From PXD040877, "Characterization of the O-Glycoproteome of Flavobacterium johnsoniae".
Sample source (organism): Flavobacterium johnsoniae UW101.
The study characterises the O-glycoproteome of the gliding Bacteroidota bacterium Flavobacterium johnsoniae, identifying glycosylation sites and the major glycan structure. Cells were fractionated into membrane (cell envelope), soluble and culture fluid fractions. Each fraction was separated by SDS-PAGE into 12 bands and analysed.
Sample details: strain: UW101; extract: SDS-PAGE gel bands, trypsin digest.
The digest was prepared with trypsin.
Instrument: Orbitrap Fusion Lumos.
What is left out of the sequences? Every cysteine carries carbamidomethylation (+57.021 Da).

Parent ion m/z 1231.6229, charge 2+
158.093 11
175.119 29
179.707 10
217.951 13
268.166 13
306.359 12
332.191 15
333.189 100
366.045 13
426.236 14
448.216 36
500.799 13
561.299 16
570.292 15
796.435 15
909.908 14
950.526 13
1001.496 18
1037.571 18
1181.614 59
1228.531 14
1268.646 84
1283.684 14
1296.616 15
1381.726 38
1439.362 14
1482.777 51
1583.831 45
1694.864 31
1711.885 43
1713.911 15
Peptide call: YSGTQTIQTTLSGSSYILLDGTR
Reliability: 0.99
Modified residues: none; Chemical formula: C106H172N28O39; Mass error: -1.0 ppm; Intensity explained: 71%; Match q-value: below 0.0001; Source protein: Peptidase family M4, thermolysin (Fjoh_0886, A5FLJ5); Position in protein: 261-283; Protein's organism: Flavobacterium johnsoniae; Precursor neutral mass: 2461.231 Da
Fragment assignments:
158.093 y(1)-17
175.119 y(1)
333.189 y(3)
448.216 y(4)
561.299 y(5)
950.526 y(8)
1037.571 y(9)
1181.614 y(11)
1268.646 y(12)
1381.726 y(13)
1482.777 y(14)
1583.831 y(15)
1694.864 y(16)-17
1711.885 y(16)